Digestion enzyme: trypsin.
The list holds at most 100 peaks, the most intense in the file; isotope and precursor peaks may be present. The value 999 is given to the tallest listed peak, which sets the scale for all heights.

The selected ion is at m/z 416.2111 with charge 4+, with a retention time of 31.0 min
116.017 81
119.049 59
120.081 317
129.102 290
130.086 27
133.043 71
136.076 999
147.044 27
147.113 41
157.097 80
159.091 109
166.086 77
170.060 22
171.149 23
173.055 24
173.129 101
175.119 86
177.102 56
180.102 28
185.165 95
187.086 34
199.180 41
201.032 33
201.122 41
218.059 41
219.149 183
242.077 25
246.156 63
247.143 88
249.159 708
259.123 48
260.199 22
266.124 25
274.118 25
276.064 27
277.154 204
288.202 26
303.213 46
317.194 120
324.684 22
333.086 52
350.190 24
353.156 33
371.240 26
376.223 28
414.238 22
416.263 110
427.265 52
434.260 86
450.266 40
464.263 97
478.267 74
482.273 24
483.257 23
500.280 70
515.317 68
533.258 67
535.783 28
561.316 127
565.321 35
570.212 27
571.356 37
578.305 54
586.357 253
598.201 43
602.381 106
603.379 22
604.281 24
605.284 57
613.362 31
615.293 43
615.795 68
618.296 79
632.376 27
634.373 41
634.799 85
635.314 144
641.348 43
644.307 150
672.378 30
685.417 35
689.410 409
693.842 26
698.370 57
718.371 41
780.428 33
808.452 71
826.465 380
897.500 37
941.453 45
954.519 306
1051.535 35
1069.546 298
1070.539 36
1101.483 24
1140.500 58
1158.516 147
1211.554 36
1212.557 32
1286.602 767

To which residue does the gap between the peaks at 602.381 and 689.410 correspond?
Gap of 87.029 observed, consistent with residue mass 87.032 for serine (S).

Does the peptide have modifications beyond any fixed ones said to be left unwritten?
Affirmative: carbamidomethylation on C5.

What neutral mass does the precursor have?
Computed: 1660.815 Da. Method: (m/z − 1.00728) × 4.

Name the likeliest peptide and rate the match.
YIVGC(cam)DGAHSWLRK (99%)

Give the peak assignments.
147.113 → y1+
303.213 → y2+
602.381 → y4+
689.410 → y5+
826.465 → y6+
897.500 → y7+
954.519 → y8+
1069.546 → y9+
615.293 → y10++
1286.602 → y11+
277.154 → b2+
376.223 → b3+
129.102 → y1-H2O+
130.086 → y1-NH3+
672.378 → y5-NH3+
808.452 → y6-H2O+
1051.535 → y9-H2O+
1211.554 → y10-H2O+
634.799 → y11-H2O++
249.159 → a2+
157.097 → internal VG
173.055 → internal DG
218.059 → internal GC(cam)
266.124 → internal GAH
274.118 → internal SW
276.064 → internal C(cam)D
333.086 → internal GC(cam)D
353.156 → internal GAHS
133.043 → immonium C(cam)
136.076 → immonium Y
159.091 → immonium W
603.379 → y4+ isotope
1212.557 → y10-H2O+ isotope
Probably co-isolated: KGNSLITVSSKL (3+), giving y4+ 434.260, b5+ 500.280, b6+ 613.362, y6+ 634.373